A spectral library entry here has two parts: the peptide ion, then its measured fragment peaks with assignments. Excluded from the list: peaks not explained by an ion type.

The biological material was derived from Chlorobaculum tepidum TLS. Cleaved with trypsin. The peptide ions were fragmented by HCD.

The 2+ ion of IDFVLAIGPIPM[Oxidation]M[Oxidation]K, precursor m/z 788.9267
805.3969 [75%] = y7
748.3751 [36%] = y6
741.3966 [39%] = y7-CH4SO
538.2368 [94%] = y4
475.2531 [27%] = b4
474.2373 [100%] = y4-CH4SO
376.1871 [42%] = b3
294.1473 [33%] = y2
242.1501 [28%] = int(AIG)
229.1172 [25%] = b2
201.1232 [42%] = a2
Estimated confidence: 99%

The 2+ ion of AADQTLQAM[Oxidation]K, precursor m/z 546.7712
950.4595 [72%] = y8
818.4044 [44%] = y7-NH3
707.3749 [100%] = y6
643.3791 [98%] = y6-CH4SO
606.3278 [51%] = y5
542.3304 [44%] = y5-CH4SO
493.2442 [52%] = y4
409.2159 [36%] = y7-H2O^2+
365.1859 [57%] = y3
Estimated confidence: 99%